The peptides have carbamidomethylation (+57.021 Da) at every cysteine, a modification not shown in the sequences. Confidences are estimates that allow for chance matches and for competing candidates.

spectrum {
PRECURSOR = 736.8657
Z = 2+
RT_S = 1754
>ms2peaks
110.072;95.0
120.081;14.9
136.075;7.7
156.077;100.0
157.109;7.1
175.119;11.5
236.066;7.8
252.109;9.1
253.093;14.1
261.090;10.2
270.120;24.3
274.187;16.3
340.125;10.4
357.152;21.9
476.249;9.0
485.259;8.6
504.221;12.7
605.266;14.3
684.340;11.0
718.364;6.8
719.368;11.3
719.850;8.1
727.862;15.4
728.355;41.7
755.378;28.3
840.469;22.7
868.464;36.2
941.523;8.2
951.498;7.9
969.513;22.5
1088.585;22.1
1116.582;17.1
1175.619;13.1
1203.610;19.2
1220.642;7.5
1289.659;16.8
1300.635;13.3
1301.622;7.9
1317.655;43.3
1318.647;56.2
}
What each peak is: {"110.072": "H immonium", "120.081": "F immonium", "156.077": "y1", "252.109": "y2-H2O", "253.093": "y2-NH3", "270.120": "y2", "340.125": "y3-NH3", "357.152": "y3", "476.249": "b10-H2O^2+", "485.259": "b10^2+", "504.221": "y4", "605.266": "y5", "684.340": "b7", "727.862": "precursor-H2O^2+", "728.355": "precursor-NH3^2+", "755.378": "b8", "840.469": "a9", "868.464": "b9", "941.523": "a10", "951.498": "b10-H2O", "969.513": "b10", "1088.585": "a11", "1116.582": "b11", "1175.619": "a12", "1203.610": "b12", "1289.659": "a13", "1300.635": "b13-NH3", "1317.655": "b13", "1318.647": "b13 isotope"}
Best hit: RPTGSNAAITFSNH (confidence 99%)
Elemental formula: C62H97N21O21 | Calculated monoisotopic mass: 1471.7168 Da | Precursor mass error: +0.0 ppm | Matched intensity: 88% | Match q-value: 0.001 | Observed mass: 1471.717 Da | Order not fixed by the main ion series: R1-A7

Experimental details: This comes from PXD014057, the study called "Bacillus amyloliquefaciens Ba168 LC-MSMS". This sample is of Bacillus amyloliquefaciens origin. Recorded for this sample: strain: Ba168 (CGMCC 6462); material: culture supernatant proteins; medium: inorganic nitrogen medium (glucose, ammonium sulfate); time: 72 h; extract: ammonium sulfate precipitate, tryptic digest. The digest was prepared with trypsin. For these measurements the instrument was Q Exactive.